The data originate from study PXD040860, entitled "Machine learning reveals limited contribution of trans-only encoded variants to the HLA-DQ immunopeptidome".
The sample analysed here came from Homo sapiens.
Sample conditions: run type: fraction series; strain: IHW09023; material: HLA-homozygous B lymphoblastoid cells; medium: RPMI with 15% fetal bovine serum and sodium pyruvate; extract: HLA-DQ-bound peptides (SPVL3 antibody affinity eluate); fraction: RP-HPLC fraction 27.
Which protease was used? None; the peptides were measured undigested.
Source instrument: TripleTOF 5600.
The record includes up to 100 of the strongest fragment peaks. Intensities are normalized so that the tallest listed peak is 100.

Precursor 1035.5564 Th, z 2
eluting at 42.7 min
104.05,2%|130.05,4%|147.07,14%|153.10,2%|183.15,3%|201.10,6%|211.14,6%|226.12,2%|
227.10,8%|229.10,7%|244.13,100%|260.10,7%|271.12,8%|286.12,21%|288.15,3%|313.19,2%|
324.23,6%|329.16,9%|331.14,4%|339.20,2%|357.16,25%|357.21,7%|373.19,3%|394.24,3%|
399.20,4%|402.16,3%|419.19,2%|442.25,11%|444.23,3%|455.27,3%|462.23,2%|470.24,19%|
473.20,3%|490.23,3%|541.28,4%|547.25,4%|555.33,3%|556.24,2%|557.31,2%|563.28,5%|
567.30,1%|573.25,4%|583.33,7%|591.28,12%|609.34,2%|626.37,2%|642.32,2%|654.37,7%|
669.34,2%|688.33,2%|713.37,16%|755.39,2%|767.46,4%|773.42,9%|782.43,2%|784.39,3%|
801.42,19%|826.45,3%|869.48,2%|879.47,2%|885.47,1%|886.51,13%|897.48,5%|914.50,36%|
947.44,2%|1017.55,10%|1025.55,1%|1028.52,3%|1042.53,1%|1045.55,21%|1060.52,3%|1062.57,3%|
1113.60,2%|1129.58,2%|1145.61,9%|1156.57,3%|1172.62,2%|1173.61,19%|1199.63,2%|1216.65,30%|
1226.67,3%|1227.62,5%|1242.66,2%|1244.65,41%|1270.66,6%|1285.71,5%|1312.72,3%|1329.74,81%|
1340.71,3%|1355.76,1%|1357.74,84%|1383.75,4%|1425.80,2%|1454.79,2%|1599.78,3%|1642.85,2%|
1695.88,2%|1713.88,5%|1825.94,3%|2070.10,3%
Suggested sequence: MRMATPLLMQALPMGALPQ
Assignment confidence: very high
Modifications: none | Molecular formula: C90H156N24O23S4 | Precursor error: +15.7 ppm | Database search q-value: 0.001 | Protein: HLA class II histocompatibility antigen gamma chain (CD74, P04233) | Organism: Homo sapiens | Measured neutral mass: 2069.098 Da
Interpreted peaks: 147.07 is y1, 244.13 is y2, 357.21 is y3, 713.37 is y7, 826.45 is y8, 897.48 is y9, 1025.55 is y10, 1156.57 is y11, 288.15 is b2, 419.19 is b3, 490.23 is b4, 591.28 is b5, 688.33 is b6, 801.42 is b7, 914.50 is b8, 1045.55 is b9, 1173.61 is b10, 1244.65 is b11, 1357.74 is b12, 1454.79 is b13, 1642.85 is b15, 1713.88 is b16, 130.05 is y1-NH3, 226.12 is y2-H2O, 227.10 is y2-NH3, 339.20 is y3-H2O, 271.12 is b2-NH3, 402.16 is b3-NH3, 473.20 is b4-NH3, 573.25 is b5-H2O, 784.39 is b7-NH3, 1028.52 is b9-NH3, 1226.67 is b11-H2O, 1227.62 is b11-NH3, 1340.71 is b12-NH3, 1695.88 is b16-H2O, 462.23 is a4, 563.28 is a5, 773.42 is a7, 886.51 is a8, 1017.55 is a9, 1145.61 is a10, 1216.65 is a11, 1329.74 is a12, 2070.10 is parent, 183.15 is int. PL-CO, 201.10 is int. PM-CO, 211.14 is int. PL, 229.10 is int. PM, 260.10 is int. MQ, 286.12 is int. PMG, 313.19 is int. QAL, 324.23 is int. PLL, 331.14 is int. MQA, 357.16 is int. PMGA, 373.19 is int. LMQ, 399.20 is int. LPMG, 444.23 is int. LMQA, 455.27 is int. PLLM, 470.24 is int. PMGAL, 567.30 is int. PMGALP, 583.33 is int. PLLMQ, 654.37 is int. PLLMQA, 104.05 is imm(M)